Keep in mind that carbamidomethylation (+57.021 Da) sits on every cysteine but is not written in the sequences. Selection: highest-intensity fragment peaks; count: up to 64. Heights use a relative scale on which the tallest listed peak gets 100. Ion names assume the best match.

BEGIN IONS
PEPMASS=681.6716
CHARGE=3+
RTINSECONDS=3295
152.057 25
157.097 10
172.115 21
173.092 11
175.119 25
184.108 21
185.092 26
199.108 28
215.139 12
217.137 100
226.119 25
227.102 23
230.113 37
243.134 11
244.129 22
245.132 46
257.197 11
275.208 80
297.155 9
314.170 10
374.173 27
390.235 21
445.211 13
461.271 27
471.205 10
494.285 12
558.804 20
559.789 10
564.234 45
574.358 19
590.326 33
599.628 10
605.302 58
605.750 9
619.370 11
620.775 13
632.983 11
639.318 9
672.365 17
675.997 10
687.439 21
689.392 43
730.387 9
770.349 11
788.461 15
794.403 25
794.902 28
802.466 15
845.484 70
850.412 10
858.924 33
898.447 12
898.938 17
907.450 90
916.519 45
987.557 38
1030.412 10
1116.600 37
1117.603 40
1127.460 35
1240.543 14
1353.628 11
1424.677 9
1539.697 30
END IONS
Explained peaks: 230.113 = b3, 257.197 = y2-H2O, 275.208 = y2, 390.235 = y3, 461.271 = y4, 558.804 = y10 2+, 574.358 = y5, 605.302 = y16 3+, 672.365 = y12 2+, 675.997 = prec-NH3 3+, 687.439 = y6, 794.403 = y14 2+, 794.902 = y14 2+ isotope, 802.466 = y7, 850.412 = y15-NH3 2+, 858.924 = y15 2+, 898.447 = y16-H2O 2+, 898.938 = y16-NH3 2+, 907.450 = y16 2+
Candidate sequences:
1. GATPEEDRANEADLLADKK (0.98)
Theoretical neutral mass: 2041.9916 Da | Precursor mass error: +0.7 ppm | Cleavages seen: 11 of 18 | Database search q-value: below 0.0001 | From protein: Anthranilate synthase component 1 (trpE, Q5LRI2) | Neutral mass: 2041.993 Da | Residues whose order the peaks leave open: G1-T3, E6-D7, R8-A9, N10-A12
Probable second peptide in the scan: MLEAAGVVGKTER (2+, m/z 680.87): 175.119 = y1, 245.132 = b2, 374.173 = b3, 445.211 = b4, 590.326 = y5, 689.392 = y6, 788.461 = y7, 845.484 = y8, 916.519 = y9, 987.557 = y10, 1116.600 = y11

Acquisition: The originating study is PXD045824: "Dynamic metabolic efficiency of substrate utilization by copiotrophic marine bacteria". Species in the dataset: Alteromonas macleodii and Ruegeria pomeroyi DSS-3. Recorded for this sample: strain: DSS-3; material: cells; medium: glucose + acetate. Cleaved with trypsin. Mass spectrometer: Orbitrap Fusion.